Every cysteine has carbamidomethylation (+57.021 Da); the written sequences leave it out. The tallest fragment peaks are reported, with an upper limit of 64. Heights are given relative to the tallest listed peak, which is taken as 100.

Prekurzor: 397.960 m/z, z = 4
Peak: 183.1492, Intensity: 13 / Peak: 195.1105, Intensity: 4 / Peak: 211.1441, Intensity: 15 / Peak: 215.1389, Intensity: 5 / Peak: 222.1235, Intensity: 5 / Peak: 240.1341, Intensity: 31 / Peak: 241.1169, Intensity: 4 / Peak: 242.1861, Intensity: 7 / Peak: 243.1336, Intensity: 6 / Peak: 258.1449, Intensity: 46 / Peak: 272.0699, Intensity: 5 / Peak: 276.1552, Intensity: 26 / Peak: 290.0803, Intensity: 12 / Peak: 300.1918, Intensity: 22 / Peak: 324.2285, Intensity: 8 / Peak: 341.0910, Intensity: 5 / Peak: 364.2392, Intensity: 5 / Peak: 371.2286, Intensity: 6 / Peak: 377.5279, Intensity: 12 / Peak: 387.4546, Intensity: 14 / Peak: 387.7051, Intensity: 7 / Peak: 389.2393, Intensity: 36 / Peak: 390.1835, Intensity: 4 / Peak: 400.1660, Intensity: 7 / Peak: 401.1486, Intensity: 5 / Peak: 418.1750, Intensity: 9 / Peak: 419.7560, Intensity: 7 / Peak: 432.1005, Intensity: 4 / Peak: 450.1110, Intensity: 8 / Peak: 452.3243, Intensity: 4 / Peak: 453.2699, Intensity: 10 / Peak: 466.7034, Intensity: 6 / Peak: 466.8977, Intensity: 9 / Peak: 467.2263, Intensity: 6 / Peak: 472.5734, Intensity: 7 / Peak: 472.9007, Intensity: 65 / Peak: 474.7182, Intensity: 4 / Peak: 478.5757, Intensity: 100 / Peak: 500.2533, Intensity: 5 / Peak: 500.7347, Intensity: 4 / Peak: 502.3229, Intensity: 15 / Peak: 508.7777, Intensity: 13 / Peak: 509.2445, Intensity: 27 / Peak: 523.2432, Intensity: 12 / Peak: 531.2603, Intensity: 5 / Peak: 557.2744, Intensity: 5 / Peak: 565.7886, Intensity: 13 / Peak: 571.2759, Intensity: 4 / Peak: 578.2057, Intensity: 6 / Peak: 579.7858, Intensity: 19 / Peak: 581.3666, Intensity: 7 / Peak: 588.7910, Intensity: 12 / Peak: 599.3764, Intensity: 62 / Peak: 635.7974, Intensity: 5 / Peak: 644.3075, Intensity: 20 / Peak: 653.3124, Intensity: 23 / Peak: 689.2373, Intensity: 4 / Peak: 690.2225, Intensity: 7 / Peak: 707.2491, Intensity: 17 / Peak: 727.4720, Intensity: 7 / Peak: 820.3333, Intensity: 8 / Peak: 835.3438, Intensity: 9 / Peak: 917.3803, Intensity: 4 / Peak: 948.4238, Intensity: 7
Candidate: (ac)-LKECCEKPLLEK 0.99
Calculated mass: 1587.8001 Da
Observed mass: 1587.811 Da
Order not fixed by the main ion series: C5-E6, E11-K12
Fragment matches: int(PL-28) 183.1492, int(PL) 211.1441, int(LE-28) 215.1389, int(LE) 243.1336, y2-18 258.1449, int(EC-18) 272.0699, y2 276.1552, int(EC) 290.0803, y5(2+) 300.1918, int(PLL) 324.2285, y6(2+) 364.2392, y3-18 371.2286, y3 389.2393, int(KEC-18) 400.1660, int(KEC) 418.1750, y7-18(2+) 419.7560, int(ECC-18) 432.1005, int(ECC) 450.1110, int(KPLL) 452.3243, int(PLLE) 453.2699, y11(3+) 478.5757, y4 502.3229, y8(2+) 508.7777, int(KECC) 578.2057, y9-18(2+) 579.7858, y5-18 581.3666, y9(2+) 588.7910, y5 599.3764, y10-18(2+) 644.3075, y10(2+) 653.3124, y6 727.4720

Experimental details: organism=Homo sapiens. Sample details: material: cerebrospinal fluid microvesicles. Proteins were subjected to digestion with trypsin. Fragmentation type: HCD.